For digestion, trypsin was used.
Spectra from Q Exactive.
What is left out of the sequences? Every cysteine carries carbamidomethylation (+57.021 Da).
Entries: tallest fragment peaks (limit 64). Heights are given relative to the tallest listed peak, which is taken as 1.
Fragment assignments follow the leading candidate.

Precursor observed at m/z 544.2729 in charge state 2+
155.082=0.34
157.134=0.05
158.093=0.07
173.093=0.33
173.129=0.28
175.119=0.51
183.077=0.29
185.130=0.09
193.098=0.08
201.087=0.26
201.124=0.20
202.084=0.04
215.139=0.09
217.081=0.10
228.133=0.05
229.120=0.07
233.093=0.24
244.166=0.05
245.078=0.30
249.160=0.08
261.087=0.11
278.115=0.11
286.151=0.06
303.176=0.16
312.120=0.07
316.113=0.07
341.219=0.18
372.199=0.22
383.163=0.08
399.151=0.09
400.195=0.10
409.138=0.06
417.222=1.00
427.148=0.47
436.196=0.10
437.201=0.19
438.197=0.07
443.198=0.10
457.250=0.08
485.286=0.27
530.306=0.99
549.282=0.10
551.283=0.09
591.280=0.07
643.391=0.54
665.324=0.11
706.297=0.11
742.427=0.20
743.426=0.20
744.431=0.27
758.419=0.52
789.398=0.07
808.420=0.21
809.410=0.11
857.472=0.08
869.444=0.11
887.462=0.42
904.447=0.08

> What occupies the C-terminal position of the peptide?
Arginine (R).

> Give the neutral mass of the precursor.
1086.531 Da, which is the difference m/z − 1.00728 multiplied by 2.

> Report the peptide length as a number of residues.
The peptide has 9 residues.

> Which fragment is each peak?
158.09 y1-NH3 | 173.09 a2 | 175.12 y1 | 183.08 b2-H2O | 201.09 b2 | 201.12 internal-DL-CO | 217.08 internal-ED-CO | 229.12 internal-DL | 245.08 internal-ED | 286.15 y2-NH3 | 303.18 y2 | 312.12 b3-H2O | 316.11 internal-AED | 341.22 internal-LIN | 400.20 y3-NH3 | 417.22 y3 | 427.15 b4-H2O | 530.31 y4 | 643.39 y5 | 758.42 y6 | 869.44 y7-H2O | 887.46 y7

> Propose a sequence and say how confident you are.
1. EAEDLINQR (0.99)

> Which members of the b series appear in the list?
b2.